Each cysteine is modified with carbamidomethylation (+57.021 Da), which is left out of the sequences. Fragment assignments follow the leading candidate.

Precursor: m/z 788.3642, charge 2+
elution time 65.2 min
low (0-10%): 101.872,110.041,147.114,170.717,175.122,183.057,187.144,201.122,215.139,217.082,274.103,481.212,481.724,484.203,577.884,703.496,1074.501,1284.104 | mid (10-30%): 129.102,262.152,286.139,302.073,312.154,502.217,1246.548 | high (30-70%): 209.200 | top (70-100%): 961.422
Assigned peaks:
175.122,y1
262.152,y2
961.422,y9
481.212,y9++
1074.501,y10
1246.548,y12
217.082,b2
502.217,b5
312.154,b3-H2O
484.203,b5-H2O
187.144,internal TI-CO
215.139,internal TI
286.139,internal IGD
Best candidate: DTIGDLPSVEN[+0.9840]GDSR (moderate, 75%) / something unlisted (very low, 25%)
Precursor neutral mass: 1574.714 Da

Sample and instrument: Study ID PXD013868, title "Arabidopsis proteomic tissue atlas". Organism(s): Arabidopsis thaliana. Sample conditions: strain: Columbia-0; genotype: wild type. Protein cleavage by trypsin. The instrument in this experiment was Q Exactive HF; ions were fragmented by HCD.